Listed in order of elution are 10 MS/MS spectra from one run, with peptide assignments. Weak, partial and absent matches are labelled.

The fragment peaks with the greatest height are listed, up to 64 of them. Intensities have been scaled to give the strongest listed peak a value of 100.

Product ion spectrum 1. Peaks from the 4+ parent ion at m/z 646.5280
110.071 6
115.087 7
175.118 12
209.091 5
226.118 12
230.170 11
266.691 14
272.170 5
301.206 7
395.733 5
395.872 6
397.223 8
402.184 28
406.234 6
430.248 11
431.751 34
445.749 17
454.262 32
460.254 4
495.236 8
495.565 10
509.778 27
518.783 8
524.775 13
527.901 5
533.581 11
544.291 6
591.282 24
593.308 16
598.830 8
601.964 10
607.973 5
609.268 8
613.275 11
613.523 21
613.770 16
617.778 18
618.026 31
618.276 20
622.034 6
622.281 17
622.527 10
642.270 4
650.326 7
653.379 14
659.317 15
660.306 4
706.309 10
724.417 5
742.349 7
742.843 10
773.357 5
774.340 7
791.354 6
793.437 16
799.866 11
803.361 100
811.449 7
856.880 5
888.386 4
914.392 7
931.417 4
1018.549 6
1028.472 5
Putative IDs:
#1 (+229.16)-AENDNN(+0.98)NS(+79.97)DNHEEEEK(+229.16)R 0.40
#2 (+229.16)-AENDNNN(+0.98)S(+79.97)DNHEEEEK(+229.16)R 0.30
#3 (+229.16)-AENDN(+0.98)NNS(+79.97)DNHEEEEK(+229.16)R 0.15
Protein: Ribosome biogenesis protein BRX1 homolog (bxdc2, A0A0R4IBJ2)
Location: 55-71
Observed mass: 2582.083 Da
Peaks accounted for (best match): 622.281 [p-H3PO4⁴⁺ M+1], 593.308 [y7²⁺], 659.317 [b4], 266.691 [y2²⁺], 524.775 [y6²⁺], 175.118 [y1], 430.248 [b2], 230.170 [intact tag], 622.527 [p-H3PO4⁴⁺ M+2], 742.349 [y10-H3PO4²⁺], 301.206 [b1], 650.326 [y8²⁺], 544.291 [b3], 395.872 [y7³⁺], 622.034 [p-H3PO4⁴⁺], 110.071 [imm(H)], 773.357 [b5], 395.733 [y4²⁺], 856.880 [y12-H3PO4²⁺], 888.386 [b6], 460.254 [y5²⁺], 642.270 [y13³⁺]

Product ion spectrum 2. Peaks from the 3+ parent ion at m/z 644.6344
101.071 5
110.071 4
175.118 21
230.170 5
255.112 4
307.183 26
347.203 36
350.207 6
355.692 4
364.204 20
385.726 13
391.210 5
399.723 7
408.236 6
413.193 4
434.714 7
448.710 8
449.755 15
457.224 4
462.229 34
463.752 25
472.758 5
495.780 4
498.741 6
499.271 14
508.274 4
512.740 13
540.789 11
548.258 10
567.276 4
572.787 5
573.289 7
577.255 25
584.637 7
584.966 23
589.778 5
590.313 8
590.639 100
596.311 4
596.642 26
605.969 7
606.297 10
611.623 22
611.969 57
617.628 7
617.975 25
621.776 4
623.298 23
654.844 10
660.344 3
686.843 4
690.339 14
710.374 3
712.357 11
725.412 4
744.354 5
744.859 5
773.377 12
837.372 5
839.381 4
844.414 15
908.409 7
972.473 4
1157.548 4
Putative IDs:
#1 (+229.16)-RT(+79.97)GSNAQAM(+15.99)LN(+0.98)DTAR 0.90
Chemical formula: C70[13C]4H128N24[15N]O31PS
Error: +2.2 ppm
Protein: Phospholemman isoform X1 (fxyd3, A0AC58HGF2)
Location: 71-85
Observed mass: 1930.881 Da
Residues whose order the peaks leave open: R1-N5, T13-A14
Peaks accounted for: 611.969 [p-H3PO4³⁺], 347.203 [y3], 462.229 [y4], 307.183 [b4-H3PO4²⁺], 577.255 [y5], 463.752 [b7-H3PO4²⁺], 623.298 [p-CH4SO³⁺], 175.118 [y1], 364.204 [b5-H3PO4²⁺], 844.414 [y8-CH4SO], 499.271 [b8-H3PO4²⁺], 690.339 [y6], 512.740 [b7²⁺], 773.377 [y7-CH4SO], 548.258 [b8²⁺], 606.297 [b3-H2O], 448.710 [b6²⁺], 399.723 [b6-H3PO4²⁺], 908.409 [y8], 573.289 [b9-H3PO4²⁺ M+1], 572.787 [b9-H3PO4²⁺], 837.372 [y7], 230.170 [intact tag], 101.071 [imm(Q)], 744.859 [b12-H3PO4²⁺ M+1], 744.354 [b12-H3PO4²⁺], 972.473 [y9-CH4SO], 413.193 [b5²⁺], 596.311 [a3], 621.776 [b9²⁺], 1157.548 [y11-CH4SO], 686.843 [b11-H3PO4²⁺]

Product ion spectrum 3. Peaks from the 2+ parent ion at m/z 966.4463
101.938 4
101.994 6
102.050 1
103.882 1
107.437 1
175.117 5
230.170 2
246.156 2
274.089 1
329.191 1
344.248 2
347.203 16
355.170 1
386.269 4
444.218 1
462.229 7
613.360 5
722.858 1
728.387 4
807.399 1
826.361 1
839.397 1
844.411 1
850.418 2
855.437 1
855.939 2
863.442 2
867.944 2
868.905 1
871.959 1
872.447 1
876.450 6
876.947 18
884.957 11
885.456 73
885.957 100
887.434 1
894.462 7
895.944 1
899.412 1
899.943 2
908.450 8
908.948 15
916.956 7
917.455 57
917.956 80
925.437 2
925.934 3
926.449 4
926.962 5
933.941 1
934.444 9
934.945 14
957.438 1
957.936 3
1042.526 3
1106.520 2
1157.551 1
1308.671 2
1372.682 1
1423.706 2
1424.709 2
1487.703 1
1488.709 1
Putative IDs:
#1 (+229.16)-RTGS(+79.97)N(+0.98)AQAM(+15.99)LNDTAR 0.80
Observed mass: 1930.878 Da
Peaks accounted for: 917.956 [p-H3PO4²⁺ M+1], 917.455 [p-H3PO4²⁺], 347.203 [y3], 934.945 [p-CH4SO²⁺ M+1], 934.444 [p-CH4SO²⁺], 462.229 [y4], 175.117 [y1], 613.360 [b4-H3PO4], 728.387 [b5-H3PO4], 386.269 [b1], 1042.526 [y10-CH4SO], 957.936 [p-NH3²⁺], 230.170 [intact tag], 1106.520 [y10], 246.156 [y2], 1488.709 [b12-H3PO4 M+1], 1487.703 [b12-H3PO4], 957.438 [p-H2O²⁺], 1157.551 [y11-CH4SO], 329.191 [y3-H2O], 826.361 [b5], 1372.682 [b11-H3PO4], 444.218 [y4-H2O]

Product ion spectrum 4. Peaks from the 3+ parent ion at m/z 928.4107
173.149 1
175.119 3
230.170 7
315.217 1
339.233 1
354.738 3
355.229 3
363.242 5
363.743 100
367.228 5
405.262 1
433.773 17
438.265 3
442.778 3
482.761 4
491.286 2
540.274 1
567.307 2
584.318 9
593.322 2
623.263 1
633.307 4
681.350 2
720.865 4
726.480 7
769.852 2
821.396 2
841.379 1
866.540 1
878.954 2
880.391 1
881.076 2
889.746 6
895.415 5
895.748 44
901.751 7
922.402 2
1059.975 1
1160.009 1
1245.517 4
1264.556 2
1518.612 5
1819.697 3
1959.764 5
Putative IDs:
#1 (+229.16)-HAENC(+57.02)TGMDSADGEN(+0.98)GT(+79.97)PPK(+229.16)R 0.90
Chemical formula: C103[13C]8H178N31[15N]2O44PS2
Error: +0.3 ppm
Protein: Transcriptional repressor CTCF isoform X1 (ctcf, A0AC58HT24)
Location: 624-644
Observed mass: 2782.210 Da
Residues whose order the peaks leave open: T6-D9, S10-D12, G13-E14, G16-T17, P19-K20
Peaks accounted for: 363.743 [y4²⁺], 895.748 [p-H3PO4³⁺], 433.773 [y6-H3PO4²⁺], 584.318 [y9-H3PO4²⁺], 726.480 [y4], 230.170 [intact tag], 1959.764 [b17-H3PO4], 1518.612 [b12], 367.228 [b1], 633.307 [y9²⁺], 1245.517 [b9], 720.865 [y12-H3PO4²⁺], 482.761 [y6²⁺], 175.119 [y1], 1819.697 [b15], 438.265 [b2], 355.229 [y4-NH3²⁺], 567.307 [b3], 922.402 [p-H2O³⁺], 491.286 [y7-H3PO4²⁺], 681.350 [b4], 769.852 [y12²⁺], 866.540 [y6-H3PO4], 405.262 [y5-H3PO4²⁺], 315.217 [y3²⁺], 540.274 [y7²⁺], 1160.009 [y20-H3PO4²⁺], 339.233 [a1], 841.379 [b5], 1059.975 [y18-H3PO4²⁺], 623.263 [b9²⁺]

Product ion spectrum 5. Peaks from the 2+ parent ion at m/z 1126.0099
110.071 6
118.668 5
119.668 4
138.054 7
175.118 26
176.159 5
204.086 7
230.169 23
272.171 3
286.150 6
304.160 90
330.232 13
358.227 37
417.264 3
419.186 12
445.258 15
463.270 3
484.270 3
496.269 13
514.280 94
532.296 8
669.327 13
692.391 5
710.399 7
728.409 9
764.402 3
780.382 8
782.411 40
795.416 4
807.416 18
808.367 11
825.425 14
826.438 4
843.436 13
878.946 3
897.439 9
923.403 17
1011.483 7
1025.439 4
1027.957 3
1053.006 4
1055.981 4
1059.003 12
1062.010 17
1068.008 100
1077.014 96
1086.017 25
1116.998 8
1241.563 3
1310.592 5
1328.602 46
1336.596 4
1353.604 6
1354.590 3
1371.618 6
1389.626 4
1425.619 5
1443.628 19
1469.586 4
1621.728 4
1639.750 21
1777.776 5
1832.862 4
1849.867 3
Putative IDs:
#1 (+229.16)-QSS(+79.97)PVN(+0.98)STENDIHIDER 0.90
Chemical formula: C86[13C]4H145N25[15N]O39P
Error: +2.1 ppm
Protein: Eukaryotic translation initiation factor 4E type 3 (eif4e3, Q66HY7)
Location: 16-32
Observed mass: 2250.005 Da
Residues whose order the peaks leave open: P4-V5, T8-E9, H13-I14
Peaks accounted for: 1077.014 [p-H3PO4²⁺], 514.280 [b3-H3PO4], 304.160 [y2], 1328.602 [y11], 782.411 [y6], 358.227 [b1], 175.118 [y1], 230.169 [intact tag], 1639.750 [y14], 1443.628 [y12], 923.403 [b6], 445.258 [b2], 825.425 [b6-H3PO4], 330.232 [a1], 669.327 [y5], 419.186 [y3], 897.439 [y7], 1116.998 [p-H2O²⁺], 1011.483 [y8], 710.399 [b5-H3PO4], 110.071 [imm(H)], 1371.618 [b11-H3PO4], 286.150 [y2-H2O], 1310.592 [y11-H2O], 1425.619 [y12-H2O], 1621.728 [y14-H2O], 1469.586 [b11], 1849.867 [b15-H3PO4], 1241.563 [y10], 764.402 [y6-H2O], 417.264 [a2]

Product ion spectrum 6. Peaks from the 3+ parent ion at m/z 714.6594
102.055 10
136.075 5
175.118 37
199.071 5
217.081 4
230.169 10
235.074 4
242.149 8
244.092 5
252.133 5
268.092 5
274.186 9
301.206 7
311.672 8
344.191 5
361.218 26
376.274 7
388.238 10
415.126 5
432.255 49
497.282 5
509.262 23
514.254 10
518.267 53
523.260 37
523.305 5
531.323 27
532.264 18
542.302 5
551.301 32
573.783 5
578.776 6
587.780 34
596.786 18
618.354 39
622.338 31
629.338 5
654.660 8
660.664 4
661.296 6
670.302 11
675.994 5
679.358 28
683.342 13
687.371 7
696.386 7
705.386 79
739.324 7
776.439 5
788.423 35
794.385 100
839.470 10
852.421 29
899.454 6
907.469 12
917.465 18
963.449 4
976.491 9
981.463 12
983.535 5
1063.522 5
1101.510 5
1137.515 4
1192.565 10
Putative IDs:
#1 (+229.16)-ASYAGDLSS(+79.97)EM(+15.99)SSVASVR 0.80
#2 (+229.16)-ASYAGDLS(+79.97)SEM(+15.99)SSVASVR 0.20
Observed mass: 2140.956 Da
Peaks accounted for (best match): 794.385 [b6], 705.386 [y7], 432.255 [y4], 618.354 [y6], 175.118 [y1], 788.423 [y8-CH4SO], 551.301 [b3], 622.338 [b4], 852.421 [y8], 679.358 [b5], 531.323 [y5], 361.218 [y3], 917.465 [y9-CH4SO], 907.469 [b7], 981.463 [y9], 1192.565 [b10-H3PO4], 230.169 [intact tag], 388.238 [b2], 102.055 [imm(E)], 274.186 [y2], 976.491 [b8-H2O], 687.371 [y7-H2O], 301.206 [b1], 523.305 [a3], 344.191 [y3-NH3], 244.092 [int AGD], 1063.522 [b9-H3PO4], 136.075 [imm(Y)], 235.074 [int M(+15.99)S], 963.449 [y9-H2O], 1137.515 [y11-H3PO4]

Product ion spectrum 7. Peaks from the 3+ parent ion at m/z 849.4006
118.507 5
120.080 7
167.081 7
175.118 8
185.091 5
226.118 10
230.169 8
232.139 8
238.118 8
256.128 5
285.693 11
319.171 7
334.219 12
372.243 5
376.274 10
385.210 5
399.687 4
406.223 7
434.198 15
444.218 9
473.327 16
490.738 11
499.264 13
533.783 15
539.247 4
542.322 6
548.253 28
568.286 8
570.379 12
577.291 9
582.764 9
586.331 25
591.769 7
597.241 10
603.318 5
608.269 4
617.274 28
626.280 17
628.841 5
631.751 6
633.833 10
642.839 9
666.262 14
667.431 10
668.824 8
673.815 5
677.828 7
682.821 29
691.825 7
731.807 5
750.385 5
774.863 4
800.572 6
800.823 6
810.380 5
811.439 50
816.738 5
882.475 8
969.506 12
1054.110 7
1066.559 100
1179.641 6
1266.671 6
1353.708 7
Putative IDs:
#1 (+229.16)-RS(+79.97)STGS(+79.97)LN(+0.98)SSLPSAPQPAVGSR 0.90
Chemical formula: C96[13C]4H171N30[15N]O42P2
Error: +0.9 ppm
Protein: BRISC and BRCA1-A complex member 1 (babam1, Q6AXK4)
Location: 33-54
Observed mass: 2545.180 Da
Residues whose order the peaks leave open: R1-G5, S6-N8, P15-Q16, P17-V19, G20-S21
Peaks accounted for: 1066.559 [y11], 811.439 [y8], 548.253 [b8-H3PO4²⁺], 586.331 [y6], 434.198 [b6-H3PO4²⁺], 533.783 [y11²⁺], 969.506 [y10], 490.738 [b7-H3PO4²⁺], 226.118 [int PQ], 597.241 [b8²⁺], 882.475 [y9], 175.118 [y1], 238.118 [int PSA-H2O], 230.169 [intact tag], 406.223 [y8²⁺], 1353.708 [y14], 591.769 [b9-H3PO4²⁺], 319.171 [y3], 167.081 [int PS-H2O], 691.825 [b11-H3PO4²⁺], 542.322 [b3-H3PO4], 1266.671 [y13], 631.751 [b9-H2O²⁺], 1179.641 [y12], 731.807 [b11-H2O²⁺], 256.128 [int PSA], 816.738 [p-H3PO4³⁺], 185.091 [int PS], 399.687 [b5²⁺]

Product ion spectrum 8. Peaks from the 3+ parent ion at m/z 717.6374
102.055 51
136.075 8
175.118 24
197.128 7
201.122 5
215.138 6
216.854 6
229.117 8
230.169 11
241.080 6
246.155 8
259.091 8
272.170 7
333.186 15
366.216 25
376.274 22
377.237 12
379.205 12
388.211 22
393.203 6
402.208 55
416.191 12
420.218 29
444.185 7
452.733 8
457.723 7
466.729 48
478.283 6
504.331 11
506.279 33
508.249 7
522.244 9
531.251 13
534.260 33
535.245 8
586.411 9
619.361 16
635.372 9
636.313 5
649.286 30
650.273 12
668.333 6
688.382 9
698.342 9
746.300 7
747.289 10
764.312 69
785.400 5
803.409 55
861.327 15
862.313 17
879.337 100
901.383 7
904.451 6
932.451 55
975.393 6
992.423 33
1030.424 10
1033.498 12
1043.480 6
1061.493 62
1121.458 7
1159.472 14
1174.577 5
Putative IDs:
#1 (+229.16)-FELS(+79.97)DEELDN(+0.98)DNSSAR 0.60
#2 (+229.16)-FELS(+79.97)DEELDNDN(+0.98)SSAR 0.30
Protein: Spectrin beta chain, erythrocytic isoform X2 (sptb, A0AC58HNL4)
Location: 26-41
Observed mass: 2149.890 Da
Peaks accounted for (best match): 879.337 [y8], 764.312 [y7], 1061.493 [b7-H3PO4], 803.409 [b5-H3PO4], 402.208 [y4-H2O], 932.451 [b6-H3PO4], 102.055 [imm(E)], 534.260 [y5], 506.279 [b2], 992.423 [y9], 649.286 [y6], 420.218 [y4], 175.118 [y1], 862.313 [y8-NH3], 619.361 [b3], 333.186 [y3], 861.327 [y8-H2O], 1159.472 [b7], 377.237 [b1], 230.169 [intact tag], 1030.424 [b6], 747.289 [y7-NH3], 688.382 [b4-H3PO4], 229.117 [int LD], 246.155 [y2], 259.091 [int EE], 746.300 [y7-H2O], 1121.458 [y10], 901.383 [b5], 241.080 [int EE-H2O], 478.283 [a2], 975.393 [y9-NH3], 201.122 [int LD-CO], 1174.577 [b8-H3PO4]

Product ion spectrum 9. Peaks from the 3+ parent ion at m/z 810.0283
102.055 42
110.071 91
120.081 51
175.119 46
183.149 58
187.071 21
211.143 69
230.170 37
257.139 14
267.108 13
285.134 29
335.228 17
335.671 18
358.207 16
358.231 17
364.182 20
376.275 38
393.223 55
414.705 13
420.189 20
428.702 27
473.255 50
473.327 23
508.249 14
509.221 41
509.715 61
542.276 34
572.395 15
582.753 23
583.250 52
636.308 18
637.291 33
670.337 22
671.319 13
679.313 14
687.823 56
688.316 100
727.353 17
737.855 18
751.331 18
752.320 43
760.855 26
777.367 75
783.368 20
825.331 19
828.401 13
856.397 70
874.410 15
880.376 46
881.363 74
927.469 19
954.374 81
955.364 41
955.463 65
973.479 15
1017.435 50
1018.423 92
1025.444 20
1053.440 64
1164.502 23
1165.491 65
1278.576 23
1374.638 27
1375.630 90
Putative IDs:
#1 (+229.16)-QDS(+79.97)QGEVPLFHEDEN(+0.98)AFR 0.90
Chemical formula: C99[13C]4H152N26[15N]O39P
Error: +2.0 ppm
Protein: Golgi apparatus membrane protein TVP23 homolog (zgc:112148, Q561U5)
Location: 4-21
Observed mass: 2427.063 Da
Residues whose order the peaks leave open: S3-G5, A16-F17
Peaks accounted for: 688.316 [y11²⁺], 1018.423 [y8], 110.071 [imm(H)], 1375.630 [y11], 954.374 [b6], 777.367 [p-H3PO4³⁺], 881.363 [y7], 856.397 [b6-H3PO4], 211.143 [int PL], 1165.491 [y9], 955.463 [b7-H3PO4], 1053.440 [b7], 509.715 [y8²⁺], 183.149 [int PL-CO], 393.223 [y3], 583.250 [y9²⁺], 120.081 [imm(F)], 473.255 [b2], 175.119 [y1], 752.320 [y6], 102.055 [imm(E)], 230.170 [intact tag], 542.276 [b3-H3PO4], 637.291 [y5], 285.134 [int FH], 1278.576 [y10], 670.337 [b4-H3PO4], 187.071 [int GE], 1025.444 [a7], 825.331 [b5], 737.855 [y12²⁺], 727.353 [b5-H3PO4], 358.231 [b1], 257.139 [int FH-CO], 508.249 [y4], 679.313 [y11-H2O²⁺], 267.108 [int HE]

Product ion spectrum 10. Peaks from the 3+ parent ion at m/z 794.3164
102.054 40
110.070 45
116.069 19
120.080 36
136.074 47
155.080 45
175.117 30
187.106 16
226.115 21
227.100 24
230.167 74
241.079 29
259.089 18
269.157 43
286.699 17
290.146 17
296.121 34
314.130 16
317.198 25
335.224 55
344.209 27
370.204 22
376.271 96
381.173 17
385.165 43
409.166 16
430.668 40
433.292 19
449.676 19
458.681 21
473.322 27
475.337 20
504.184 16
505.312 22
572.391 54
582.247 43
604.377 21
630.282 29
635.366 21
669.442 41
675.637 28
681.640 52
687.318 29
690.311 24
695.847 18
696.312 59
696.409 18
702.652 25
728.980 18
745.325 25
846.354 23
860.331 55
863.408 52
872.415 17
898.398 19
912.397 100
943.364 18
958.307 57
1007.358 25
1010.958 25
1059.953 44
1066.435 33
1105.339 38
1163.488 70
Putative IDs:
#1 (+229.16)-NC(+57.02)S(+79.97)N(+0.98)GDM(+15.99)LPGYTDMETHI 0.90
Chemical formula: C91[13C]4H147N23[15N]O39PS3
Error: +0.5 ppm
Protein: Monocarboxylate transporter 8 (slc16a2, G8XYX6)
Location: 509-526
Observed mass: 2379.927 Da
Residues whose order the peaks leave open: C2-D6, G10-Y11, T12-D13, M14-E15, H17-I18
Peaks accounted for: 230.167 [intact tag], 1163.488 [y10], 958.307 [b6], 860.331 [b6-H3PO4], 136.074 [imm(Y)], 110.070 [imm(H)], 582.247 [y10²⁺], 269.157 [y2], 102.054 [imm(E)], 1105.339 [b7], 1066.435 [y9], 630.282 [y5], 344.209 [b1], 1007.358 [b7-H3PO4], 846.354 [y7], 370.204 [y3]

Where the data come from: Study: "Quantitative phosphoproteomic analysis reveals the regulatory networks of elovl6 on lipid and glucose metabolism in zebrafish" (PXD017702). The sample under study is from Danio rerio. The sample: material: liver; extract: IMAC phosphopeptide enrichment; tmt mix: wild type and elovl6 knockout livers. The protein sample was treated with trypsin for digestion. Which instrument and fragmentation? Q Exactive Plus and HCD.